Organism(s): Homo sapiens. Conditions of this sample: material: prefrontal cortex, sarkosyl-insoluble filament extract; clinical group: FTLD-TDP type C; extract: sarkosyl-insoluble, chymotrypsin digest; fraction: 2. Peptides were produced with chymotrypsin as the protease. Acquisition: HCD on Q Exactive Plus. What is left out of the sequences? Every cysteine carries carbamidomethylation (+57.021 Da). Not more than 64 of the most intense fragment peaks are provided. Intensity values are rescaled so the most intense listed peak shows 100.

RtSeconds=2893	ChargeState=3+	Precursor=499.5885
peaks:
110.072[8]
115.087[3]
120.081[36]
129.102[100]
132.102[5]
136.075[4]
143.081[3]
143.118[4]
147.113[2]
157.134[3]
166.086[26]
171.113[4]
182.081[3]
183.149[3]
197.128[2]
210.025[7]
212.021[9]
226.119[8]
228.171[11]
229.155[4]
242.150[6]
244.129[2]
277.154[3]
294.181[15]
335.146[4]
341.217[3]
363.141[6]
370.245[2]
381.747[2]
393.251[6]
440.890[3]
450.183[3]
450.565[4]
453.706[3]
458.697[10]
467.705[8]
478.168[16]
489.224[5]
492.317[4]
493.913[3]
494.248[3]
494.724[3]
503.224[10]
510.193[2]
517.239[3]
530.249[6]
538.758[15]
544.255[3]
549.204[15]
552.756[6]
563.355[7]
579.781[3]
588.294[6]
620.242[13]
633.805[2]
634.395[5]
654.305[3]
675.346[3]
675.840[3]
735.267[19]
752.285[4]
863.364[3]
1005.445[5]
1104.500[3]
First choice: (pyro)-QNHDAADKAAVVKF, probability 99%
PTMs: cyclisation to pyroglutamate on the N-terminus
Molecular formula: C66H101N19O21
Precursor error: +1.2 ppm
Explained intensity: 55%
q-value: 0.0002
Protein: Heterogeneous nuclear ribonucleoprotein A0 (HNRNPA0, Q13151)
Position in protein: 147-160
Organism: Homo sapiens
Peak annotations:
110.072 → immonium H
115.087 → internal AA-CO
120.081 → immonium F
143.081 → internal AA
143.118 → internal AV-CO
166.086 → y1+
171.113 → internal AV
197.128 → y3++
228.171 → internal VK
242.150 → internal AAV
244.129 → internal DK
277.154 → y2-NH3+
294.181 → y2+
335.146 → a3+
341.217 → internal AAVV
363.141 → b3+
370.245 → internal KAAV
381.747 → y7++
393.251 → y3+
458.697 → b9-H2O++
467.705 → b9++
478.168 → b4+
492.317 → y4+
493.913 → parent-NH3+++
494.248 → parent-NH3+++ isotope
503.224 → b10++
549.204 → b5+
552.756 → b11++
563.355 → y5+
620.242 → b6+
634.395 → y6+
735.267 → b7+
863.364 → b8+
1005.445 → b10+
1104.500 → b11+